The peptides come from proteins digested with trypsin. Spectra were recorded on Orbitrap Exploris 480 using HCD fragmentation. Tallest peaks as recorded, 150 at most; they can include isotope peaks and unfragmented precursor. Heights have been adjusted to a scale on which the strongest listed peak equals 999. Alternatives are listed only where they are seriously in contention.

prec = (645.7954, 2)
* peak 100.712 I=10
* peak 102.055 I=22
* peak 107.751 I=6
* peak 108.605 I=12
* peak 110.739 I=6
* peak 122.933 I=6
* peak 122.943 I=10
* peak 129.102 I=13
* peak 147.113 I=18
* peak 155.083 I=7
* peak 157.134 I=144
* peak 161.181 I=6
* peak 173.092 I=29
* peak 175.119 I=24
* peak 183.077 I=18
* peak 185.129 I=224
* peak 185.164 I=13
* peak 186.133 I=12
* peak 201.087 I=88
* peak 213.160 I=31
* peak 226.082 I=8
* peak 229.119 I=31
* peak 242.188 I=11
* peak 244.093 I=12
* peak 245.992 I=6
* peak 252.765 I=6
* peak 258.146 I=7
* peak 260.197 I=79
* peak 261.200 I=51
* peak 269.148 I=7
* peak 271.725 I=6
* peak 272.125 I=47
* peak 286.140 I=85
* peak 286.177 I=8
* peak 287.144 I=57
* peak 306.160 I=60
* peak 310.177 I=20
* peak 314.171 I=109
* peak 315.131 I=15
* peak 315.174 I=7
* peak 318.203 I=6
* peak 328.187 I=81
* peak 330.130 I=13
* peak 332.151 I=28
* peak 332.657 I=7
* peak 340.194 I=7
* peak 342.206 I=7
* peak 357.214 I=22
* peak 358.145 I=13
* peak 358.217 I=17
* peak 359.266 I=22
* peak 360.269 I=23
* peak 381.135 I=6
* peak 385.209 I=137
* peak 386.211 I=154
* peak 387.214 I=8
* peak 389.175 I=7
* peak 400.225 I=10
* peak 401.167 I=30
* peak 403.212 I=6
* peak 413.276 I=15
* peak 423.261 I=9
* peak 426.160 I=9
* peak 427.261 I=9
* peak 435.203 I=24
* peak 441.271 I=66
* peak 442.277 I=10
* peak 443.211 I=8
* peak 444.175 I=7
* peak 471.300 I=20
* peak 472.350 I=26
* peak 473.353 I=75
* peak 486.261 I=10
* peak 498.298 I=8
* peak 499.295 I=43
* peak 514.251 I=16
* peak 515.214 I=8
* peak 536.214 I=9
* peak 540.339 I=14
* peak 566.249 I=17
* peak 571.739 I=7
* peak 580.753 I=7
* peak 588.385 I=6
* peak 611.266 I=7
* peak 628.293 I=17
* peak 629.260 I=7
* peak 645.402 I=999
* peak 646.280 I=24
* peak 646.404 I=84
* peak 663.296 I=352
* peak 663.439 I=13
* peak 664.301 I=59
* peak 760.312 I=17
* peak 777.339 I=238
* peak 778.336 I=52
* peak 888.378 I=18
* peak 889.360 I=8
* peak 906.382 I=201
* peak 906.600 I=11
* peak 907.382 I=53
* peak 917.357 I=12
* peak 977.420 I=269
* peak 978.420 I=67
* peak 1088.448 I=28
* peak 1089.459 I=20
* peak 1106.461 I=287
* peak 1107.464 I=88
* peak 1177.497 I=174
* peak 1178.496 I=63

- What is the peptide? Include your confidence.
  1. IAEAENPMEMR - very high

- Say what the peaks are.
  Imm-E = 102.055; a2 = 157.134; internal AE-CO = 173.092; y1 = 175.119; internal AE-H2O = 183.077; b2 = 185.129; b2 isotope = 186.133; internal AE = 201.087; internal EN-H2O = 226.082; internal EN = 244.093; internal AEA = 272.125; a3 = 286.177; y2 = 306.160; b3 = 314.171; internal AEN = 315.131; b3 isotope = 315.174; internal EAE = 330.130; y5++ = 332.151; a4 = 357.214; internal PME = 358.145; b4 = 385.209; y6++ = 389.175; internal AEAE = 401.167; y3 = 435.203; internal EAEN = 444.175; b5 = 514.251; b6-NH3 = 611.266; b6 = 628.293; y5 = 663.296; y5 isotope = 664.301; y6-NH3 = 760.312; y6 = 777.339; y6 isotope = 778.336; y7-H2O = 888.378; y7-NH3 = 889.360; y7 = 906.382; y7 isotope = 907.382; y8 = 977.420; y8 isotope = 978.420; y9-H2O = 1088.448; y9-H2O isotope = 1089.459; y9 = 1106.461; y9 isotope = 1107.464; y10 = 1177.497; y10 isotope = 1178.496

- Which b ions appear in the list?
  b2, b3, b4, b5 and b6.